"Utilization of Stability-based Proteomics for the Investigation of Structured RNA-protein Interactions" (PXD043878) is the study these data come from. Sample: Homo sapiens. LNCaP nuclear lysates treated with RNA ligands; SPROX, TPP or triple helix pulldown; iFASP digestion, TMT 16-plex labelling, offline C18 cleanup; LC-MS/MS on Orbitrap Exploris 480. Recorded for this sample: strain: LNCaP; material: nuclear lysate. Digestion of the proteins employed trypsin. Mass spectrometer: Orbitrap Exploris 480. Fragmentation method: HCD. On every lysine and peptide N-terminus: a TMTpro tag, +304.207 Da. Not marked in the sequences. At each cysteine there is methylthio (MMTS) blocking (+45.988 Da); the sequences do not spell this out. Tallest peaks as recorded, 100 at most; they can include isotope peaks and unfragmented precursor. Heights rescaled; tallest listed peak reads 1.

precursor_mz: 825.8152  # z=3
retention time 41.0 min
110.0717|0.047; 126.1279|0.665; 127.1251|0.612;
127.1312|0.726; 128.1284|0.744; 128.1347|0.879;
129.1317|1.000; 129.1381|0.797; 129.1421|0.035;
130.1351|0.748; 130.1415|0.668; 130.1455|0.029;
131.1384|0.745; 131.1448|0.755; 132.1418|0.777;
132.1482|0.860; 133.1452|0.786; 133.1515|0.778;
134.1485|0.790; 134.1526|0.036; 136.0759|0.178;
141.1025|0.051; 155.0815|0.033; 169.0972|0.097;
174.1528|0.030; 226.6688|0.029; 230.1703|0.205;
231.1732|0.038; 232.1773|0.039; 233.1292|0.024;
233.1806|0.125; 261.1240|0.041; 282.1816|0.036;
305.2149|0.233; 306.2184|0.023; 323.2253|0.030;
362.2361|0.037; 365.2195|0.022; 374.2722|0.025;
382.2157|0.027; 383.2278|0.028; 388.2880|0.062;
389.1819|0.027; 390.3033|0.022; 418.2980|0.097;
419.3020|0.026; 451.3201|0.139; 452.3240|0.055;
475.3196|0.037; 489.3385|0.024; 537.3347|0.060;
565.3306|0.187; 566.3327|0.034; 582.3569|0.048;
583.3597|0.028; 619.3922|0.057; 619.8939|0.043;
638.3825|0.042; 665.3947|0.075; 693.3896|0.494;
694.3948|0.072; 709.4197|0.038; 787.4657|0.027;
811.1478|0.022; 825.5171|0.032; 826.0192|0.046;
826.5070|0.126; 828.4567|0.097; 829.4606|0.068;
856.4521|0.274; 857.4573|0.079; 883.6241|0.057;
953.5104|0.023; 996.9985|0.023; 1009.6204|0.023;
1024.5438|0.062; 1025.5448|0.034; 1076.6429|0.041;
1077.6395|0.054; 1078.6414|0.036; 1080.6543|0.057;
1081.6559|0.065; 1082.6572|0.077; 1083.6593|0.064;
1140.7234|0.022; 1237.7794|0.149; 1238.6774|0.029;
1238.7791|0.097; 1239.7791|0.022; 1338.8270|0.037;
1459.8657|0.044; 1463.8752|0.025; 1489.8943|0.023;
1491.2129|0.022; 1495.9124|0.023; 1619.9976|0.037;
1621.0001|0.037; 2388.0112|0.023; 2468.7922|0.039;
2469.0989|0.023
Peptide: PYQYPALTPEQKK
Conf.: 0.99
PTMs: only the fixed ones; Chemical formula: C97[13C]21H186N20[15N]6O30; Bond coverage: 10 of 12; Protein's organism: Homo sapiens; Precursor neutral mass: 2474.424 Da
Ion assignments:
tag reporter: 126.1279
tag reporter: 127.1251
tag reporter: 127.1312
tag reporter: 128.1284
tag reporter: 128.1347
tag reporter: 129.1317
tag reporter: 129.1381
tag reporter: 129.1421
tag reporter: 130.1351
tag reporter: 130.1415
tag reporter: 130.1455
tag reporter: 131.1384
tag reporter: 131.1448
tag reporter: 132.1418
tag reporter: 132.1482
tag reporter: 133.1452
tag reporter: 133.1515
tag reporter: 134.1485
tag reporter: 134.1526
immonium Y: 136.0759
int(PA-CO): 141.1025
int(PA): 169.0972
int(YP-CO): 233.1292
int(YP): 261.1240
int(PAL): 282.1816
intact tag: 305.2149
intact tag isotope: 306.2184
a1+: 374.2722
int(PALT): 383.2278
int(QYP): 389.1819
y1+: 451.3201
y1+ isotope: 452.3240
a2+: 537.3347
b2+: 565.3306
b2+ isotope: 566.3327
y5++: 619.3922
y5++ isotope: 619.8939
a3+: 665.3947
b3+: 693.3896
b3+ isotope: 694.3948
int(PEQK): 787.4657
a4+: 828.4567
a4+ isotope: 829.4606
b4+: 856.4521
b4+ isotope: 857.4573
y2+: 883.6241
b5+: 953.5104
b6+: 1024.5438
b6+ isotope: 1025.5448
y4+: 1140.7234
y5+: 1237.7794
b8+: 1238.6774
y5+ isotope: 1238.7791
y5+ 2nd isotope: 1239.7791
y6+: 1338.8270
y9+: 1619.9976
y9+ isotope: 1621.0001